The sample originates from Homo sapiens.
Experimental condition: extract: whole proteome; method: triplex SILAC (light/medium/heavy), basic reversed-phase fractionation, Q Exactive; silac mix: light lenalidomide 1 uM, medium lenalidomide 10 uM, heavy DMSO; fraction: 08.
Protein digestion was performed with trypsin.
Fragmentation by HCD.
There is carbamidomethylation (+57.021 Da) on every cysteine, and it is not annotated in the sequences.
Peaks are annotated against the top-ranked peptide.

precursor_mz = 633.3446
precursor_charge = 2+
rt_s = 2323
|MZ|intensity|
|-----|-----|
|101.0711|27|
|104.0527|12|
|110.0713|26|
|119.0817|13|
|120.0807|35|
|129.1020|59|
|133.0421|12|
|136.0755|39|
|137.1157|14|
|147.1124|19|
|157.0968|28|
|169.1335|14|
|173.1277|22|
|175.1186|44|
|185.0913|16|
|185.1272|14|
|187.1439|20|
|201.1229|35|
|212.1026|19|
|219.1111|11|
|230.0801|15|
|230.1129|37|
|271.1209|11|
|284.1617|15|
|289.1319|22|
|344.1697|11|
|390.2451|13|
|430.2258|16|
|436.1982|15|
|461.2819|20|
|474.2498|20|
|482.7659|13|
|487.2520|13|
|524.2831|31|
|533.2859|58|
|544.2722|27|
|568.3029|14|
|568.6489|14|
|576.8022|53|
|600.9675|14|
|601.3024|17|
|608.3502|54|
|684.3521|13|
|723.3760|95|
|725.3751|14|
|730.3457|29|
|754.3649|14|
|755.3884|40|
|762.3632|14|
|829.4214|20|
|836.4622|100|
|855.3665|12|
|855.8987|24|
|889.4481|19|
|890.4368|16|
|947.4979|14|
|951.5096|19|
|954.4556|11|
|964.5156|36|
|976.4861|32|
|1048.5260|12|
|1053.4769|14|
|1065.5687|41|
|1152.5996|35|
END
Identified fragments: {"175.12": "y1 +R", "390.25": "y3 +SK", "461.28": "y4 +A", "608.35": "y5 +F", "723.38": "y6 +D", "836.46": "y7 +L", "964.52": "y8 +Q", "482.77": "y8(2+)", "1065.57": "y9 +T", "533.29": "y9(2+)", "1152.60": "y10 +S", "576.80": "y10(2+)", "201.12": "b2 +IS", "430.23": "b4 +TQ", "947.50": "y8-NH3", "474.25": "y8-NH3(2+)", "524.28": "y9-H2O(2+)", "284.16": "b3-H2O", "173.13": "a2", "212.10": "int. TQ-H2O", "219.11": "int. FA", "230.11": "int. TQ", "101.07": "Q immonium", "120.08": "F immonium"}
Best match: ISTQLDFASKR 0.99
Chemical formula: C55H92N16O18
Calculated mass: 1264.6776 Da
Precursor mass error: -2.3 ppm
Bonds covered: 9 of 10
Organism: Homo sapiens
Order not fixed by the main ion series: S9-K10